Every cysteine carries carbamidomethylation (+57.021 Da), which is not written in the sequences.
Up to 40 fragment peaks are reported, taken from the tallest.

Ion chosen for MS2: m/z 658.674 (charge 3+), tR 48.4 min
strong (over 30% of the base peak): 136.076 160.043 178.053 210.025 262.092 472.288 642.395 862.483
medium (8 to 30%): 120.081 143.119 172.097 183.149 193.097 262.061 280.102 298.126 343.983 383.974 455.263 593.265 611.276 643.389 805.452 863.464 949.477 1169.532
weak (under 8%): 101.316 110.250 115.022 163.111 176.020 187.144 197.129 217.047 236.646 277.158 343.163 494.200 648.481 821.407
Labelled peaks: y(4) (472.29) | y(4)(2+) (236.65) | y(6) +GL (642.40) | y(7) +Y (805.45) | y(8) +G (862.48) | b(6) (611.28) | b(8) +PL (821.41) | b(10) +AG (949.48) | y(4)-NH3 (455.26) | b(5)-H2O (494.20) | b(6)-H2O (593.27) | imm. Y (136.08)
Rank 1: SDAHTVPLAGYGYGLPISR (prob. 0.90)
Share of listed intensity explained: 38%
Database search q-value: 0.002
Residues the ladder does not order: S1-V6, P7-L8, A9-G10, G14-L15, P16-R19

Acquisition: Protein cleavage by trypsin. The peptide ions were fragmented by HCD; the mass spectrometer was Q Exactive.